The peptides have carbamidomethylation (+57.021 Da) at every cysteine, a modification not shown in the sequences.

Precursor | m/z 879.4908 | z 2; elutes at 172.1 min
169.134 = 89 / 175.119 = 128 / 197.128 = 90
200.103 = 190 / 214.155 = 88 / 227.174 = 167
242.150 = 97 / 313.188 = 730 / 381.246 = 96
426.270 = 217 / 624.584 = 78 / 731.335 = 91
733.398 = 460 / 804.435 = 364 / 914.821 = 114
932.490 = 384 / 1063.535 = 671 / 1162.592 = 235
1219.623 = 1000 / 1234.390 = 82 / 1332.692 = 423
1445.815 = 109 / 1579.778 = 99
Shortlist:
1. IAQLLGVMQAPVSGFAR	high
Modifications: none | Calculated mass: 1756.9658 Da | Error: +0.7 ppm | Specificity: one end was not made by the enzyme | Order not fixed by the main ion series: I1-Q3, P11-A16
Ion assignments: 169.13 [int PV-CO]; 175.12 [y1]; 197.13 [int PV]; 200.10 [int AQ]; 214.16 [int QL-CO]; 227.17 [int LL]; 242.15 [int QL]; 313.19 [b3]; 426.27 [b4]; 733.40 [y7]; 804.44 [y8]; 932.49 [y9]; 1063.54 [y10]; 1162.59 [y11]; 1219.62 [y12]; 1332.69 [y13]; 1445.82 [y14]

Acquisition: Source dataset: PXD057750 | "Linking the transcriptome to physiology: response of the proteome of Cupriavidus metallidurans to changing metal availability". Sample: Cupriavidus metallidurans CH34. Conditions of this sample: medium: Tris-buffered mineral salt medium with sodium gluconate. Peptides were produced with trypsin as the protease. Instrument = Orbitrap Exploris 480; fragmentation = HCD.